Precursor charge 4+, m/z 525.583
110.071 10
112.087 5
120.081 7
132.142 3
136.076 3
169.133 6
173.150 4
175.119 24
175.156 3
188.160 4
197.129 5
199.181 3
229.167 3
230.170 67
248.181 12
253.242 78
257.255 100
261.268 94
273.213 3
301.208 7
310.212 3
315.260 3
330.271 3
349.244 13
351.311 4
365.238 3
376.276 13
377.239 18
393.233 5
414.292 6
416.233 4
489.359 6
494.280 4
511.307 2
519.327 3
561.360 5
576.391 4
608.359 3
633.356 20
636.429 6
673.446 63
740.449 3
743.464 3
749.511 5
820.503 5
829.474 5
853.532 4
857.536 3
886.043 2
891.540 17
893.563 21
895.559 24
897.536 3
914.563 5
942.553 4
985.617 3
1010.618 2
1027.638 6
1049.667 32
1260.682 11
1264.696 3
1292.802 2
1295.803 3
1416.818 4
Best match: (+229.16)-YTRPVIILGPLK(+229.16)DR
ID confidence: 0.90
Modifications: a TMT 6/10/11-plex tag on the N-terminus and a TMT 6/10/11-plex tag on K12
Chemical formula: C92[13C]8H169N23[15N]2O23
Share of listed intensity explained: 20%
Backbone bonds with an ion: 6 of 13
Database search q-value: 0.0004
Protein match: Disks large protein 1 (MGAL_10B041582, A0A8B6ENN7)
Residues: 600-613
Taxon: Mytilus galloprovincialis
Measured neutral mass: 2098.303 Da
Assignments:
112.087 imm. R-NH3
136.076 imm. Y
175.119 y1
230.170 tag ion
365.238 a1
393.233 b1
494.280 b2
633.356 b3-NH3
743.464 y4-NH3
829.474 b5-NH3
857.536 y5
897.536 y6-NH3
914.563 y6
942.553 b6-NH3
1010.618 y7-NH3
1027.638 y7

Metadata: Derived from Mytilus galloprovincialis. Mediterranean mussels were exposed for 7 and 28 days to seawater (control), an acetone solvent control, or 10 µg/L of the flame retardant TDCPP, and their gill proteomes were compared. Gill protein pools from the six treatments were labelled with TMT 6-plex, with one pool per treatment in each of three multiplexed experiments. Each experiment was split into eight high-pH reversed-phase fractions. Experimental condition: run type: fraction series; material: gills; mixed conditions: control, solvent control (acetone) and TDCPP 10 µg/L at 7 and 28 days; extract: high pH reversed-phase peptide fraction; fraction: fraction 8. Protein cleavage by trypsin. Tandem mass spectra were obtained on LTQ Orbitrap Elite.